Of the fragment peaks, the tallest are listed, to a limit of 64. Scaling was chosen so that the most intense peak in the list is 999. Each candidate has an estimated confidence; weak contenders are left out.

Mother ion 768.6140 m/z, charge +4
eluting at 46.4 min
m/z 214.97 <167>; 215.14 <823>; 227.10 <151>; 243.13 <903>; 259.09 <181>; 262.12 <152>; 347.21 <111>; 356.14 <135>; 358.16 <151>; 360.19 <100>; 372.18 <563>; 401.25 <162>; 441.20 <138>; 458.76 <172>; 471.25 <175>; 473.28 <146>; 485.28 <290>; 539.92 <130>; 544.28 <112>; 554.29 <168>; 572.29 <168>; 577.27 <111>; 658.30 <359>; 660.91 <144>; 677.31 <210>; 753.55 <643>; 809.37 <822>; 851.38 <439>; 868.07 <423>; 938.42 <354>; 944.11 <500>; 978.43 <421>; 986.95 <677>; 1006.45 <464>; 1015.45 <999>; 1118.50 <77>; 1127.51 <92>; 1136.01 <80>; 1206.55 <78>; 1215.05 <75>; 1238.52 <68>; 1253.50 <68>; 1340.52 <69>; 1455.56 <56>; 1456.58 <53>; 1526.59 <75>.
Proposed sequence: LEEVTAGTQLGPEEPCEQEDDNRSLRR
Chance of being right: 90%
Modifications: none
Elemental formula: C124H203N39O50S
Monoisotopic mass: 3070.4262 Da
Explained intensity: 66%
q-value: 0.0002
Source protein: DNA (cytosine-5)-methyltransferase 1 (Dnmt1, P13864)
Protein positions: 217-243
Species: Mus musculus
Peak identities:
y7^2	458.76
y13^2	809.37
y13^3	539.92
y15^2	938.42
y16^2	986.95
y16^3	658.30
y17^2	1015.45
y17^3	677.31
y19^2	1136.01
y21^2	1215.05
b2	243.13
b3	372.18
b4	471.25
b5	572.29
y16-NH3^2	978.43
y17-H2O^2	1006.45
y19-NH3^2	1127.51
y21-NH3^2	1206.55
a2	215.14
internal-PE	227.10
internal-EE	259.09
internal-PEE	356.14
internal-EEV	358.16

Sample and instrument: Organism of origin: Mus musculus. Nuclear extracts from 50 million cells, sonication and Benzonase digestion, overnight GFP-trap magnetic agarose immunoprecipitation, five washes. Sample conditions: material: nuclear extract; extract: GFP-trap immunoprecipitate. The peptides result from digestion with trypsin. The mass spectrometer used was Q Exactive HF-X, with HCD as the fragmentation method.